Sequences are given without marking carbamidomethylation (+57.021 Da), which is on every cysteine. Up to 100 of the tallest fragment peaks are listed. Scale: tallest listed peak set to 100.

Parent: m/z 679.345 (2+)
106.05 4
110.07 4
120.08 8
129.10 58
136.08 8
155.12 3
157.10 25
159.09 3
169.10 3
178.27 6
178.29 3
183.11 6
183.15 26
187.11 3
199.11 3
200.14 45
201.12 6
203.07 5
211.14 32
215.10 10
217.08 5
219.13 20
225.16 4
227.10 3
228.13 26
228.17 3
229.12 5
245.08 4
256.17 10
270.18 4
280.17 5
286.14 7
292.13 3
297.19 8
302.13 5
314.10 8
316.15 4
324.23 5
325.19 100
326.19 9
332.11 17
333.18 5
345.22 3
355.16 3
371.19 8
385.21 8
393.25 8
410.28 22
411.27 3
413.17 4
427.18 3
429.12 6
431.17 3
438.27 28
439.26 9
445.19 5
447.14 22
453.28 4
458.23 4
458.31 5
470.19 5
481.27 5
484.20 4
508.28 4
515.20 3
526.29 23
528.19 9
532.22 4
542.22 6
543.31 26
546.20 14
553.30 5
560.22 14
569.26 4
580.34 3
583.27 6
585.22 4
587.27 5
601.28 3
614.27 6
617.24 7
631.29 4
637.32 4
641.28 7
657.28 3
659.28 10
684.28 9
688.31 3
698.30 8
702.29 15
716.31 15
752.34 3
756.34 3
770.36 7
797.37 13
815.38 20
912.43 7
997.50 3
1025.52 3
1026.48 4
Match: GVVDSEDLPLNIS 80% or GVVDSEDIPLNLS 20%
Mass alone cannot separate the I and L versions.
Interpreted peaks, taking the likeliest candidate:
325.19,int PLN
129.10,a2
438.27,int LPLN
543.31,y5
157.10,b2
526.29,y5-NH3
447.14,int DSED
219.13,y2
815.38,b8
332.11,int DSE
702.29,b7
797.37,b8-H2O
256.17,b3
684.28,b7-H2O
314.10,int DSE-H2O
371.19,b4
912.43,b9
201.12,y2-H2O
445.19,int SEDL
587.27,b6
302.13,int VDS
333.18,y3
324.23,int LPL
458.23,b5
106.05,y1
316.15,y3-NH3
569.26,b6-H2O
1025.52,b10
431.17,int VDSE
228.17,a3

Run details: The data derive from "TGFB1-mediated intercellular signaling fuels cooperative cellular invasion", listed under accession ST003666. The sample is from Homo sapiens. Recorded for this sample: material: conditioned medium; strain: follower subpopulation. Proteins were digested with trypsin. Setup: Thermo Orbitrap Fusion Lumos Tribrid, HCD.